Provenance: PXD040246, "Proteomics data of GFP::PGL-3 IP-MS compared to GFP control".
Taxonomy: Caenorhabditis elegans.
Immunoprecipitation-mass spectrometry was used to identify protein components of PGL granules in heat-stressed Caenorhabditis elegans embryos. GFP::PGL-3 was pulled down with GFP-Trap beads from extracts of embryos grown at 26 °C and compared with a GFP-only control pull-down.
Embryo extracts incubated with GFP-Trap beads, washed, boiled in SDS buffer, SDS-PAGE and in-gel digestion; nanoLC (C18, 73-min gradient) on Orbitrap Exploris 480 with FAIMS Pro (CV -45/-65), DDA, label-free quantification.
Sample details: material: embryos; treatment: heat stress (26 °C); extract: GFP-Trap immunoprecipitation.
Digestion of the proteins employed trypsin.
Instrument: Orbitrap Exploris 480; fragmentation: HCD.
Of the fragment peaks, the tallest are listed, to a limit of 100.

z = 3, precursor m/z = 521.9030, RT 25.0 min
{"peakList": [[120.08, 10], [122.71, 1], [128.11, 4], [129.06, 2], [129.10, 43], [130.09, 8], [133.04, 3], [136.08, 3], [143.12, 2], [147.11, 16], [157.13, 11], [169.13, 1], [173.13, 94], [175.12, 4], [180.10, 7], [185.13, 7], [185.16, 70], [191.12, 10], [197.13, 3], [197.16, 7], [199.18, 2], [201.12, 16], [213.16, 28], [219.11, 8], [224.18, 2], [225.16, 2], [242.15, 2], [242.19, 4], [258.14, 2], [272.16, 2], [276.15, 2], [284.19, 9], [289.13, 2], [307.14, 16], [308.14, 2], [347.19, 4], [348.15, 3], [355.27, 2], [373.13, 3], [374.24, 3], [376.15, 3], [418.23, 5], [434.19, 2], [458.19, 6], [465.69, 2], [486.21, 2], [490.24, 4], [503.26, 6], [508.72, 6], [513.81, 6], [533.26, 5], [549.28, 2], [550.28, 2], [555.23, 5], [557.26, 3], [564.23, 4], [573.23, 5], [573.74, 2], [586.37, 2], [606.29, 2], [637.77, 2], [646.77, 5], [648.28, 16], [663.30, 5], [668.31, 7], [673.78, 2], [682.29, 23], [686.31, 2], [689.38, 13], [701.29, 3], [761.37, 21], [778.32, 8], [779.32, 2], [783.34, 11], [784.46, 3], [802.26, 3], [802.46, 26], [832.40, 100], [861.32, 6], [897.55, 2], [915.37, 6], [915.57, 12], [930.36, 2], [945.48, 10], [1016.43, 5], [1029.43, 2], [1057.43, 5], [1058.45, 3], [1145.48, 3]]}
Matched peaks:
y1: 147.11
y2: 307.14
y4: 503.26
y5: 663.30
y6: 778.32
y7: 915.37
y7²⁺: 458.19
y8: 1016.43
y8²⁺: 508.72
y9: 1145.48
y9²⁺: 573.23
y10²⁺: 646.77
y11²⁺: 682.29
b2: 201.12
b3: 272.16
y1-H2O: 129.10
y1-NH3: 130.09
y2-H2O: 289.13
y9-H2O²⁺: 564.23
y10-H2O²⁺: 637.77
y11-NH3²⁺: 673.78
a2: 173.13
internal AFE: 348.15
imm(F): 120.08
imm(C(cam)): 133.04
Call: SIAFETHDC(cam)PVC(cam)K (prob. 0.99)
Chemical formula: C66H102N18O22S2
Calculated mass: 1562.6857 Da
Intensity explained: 37%
Bonds covered: 10 of 12
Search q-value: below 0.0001
From protein: Zinc finger protein lsy-2 (lsy-2, Q9N5S3)
Protein positions: 258-270
Organism: Caenorhabditis elegans
Observed mass: 1562.687 Da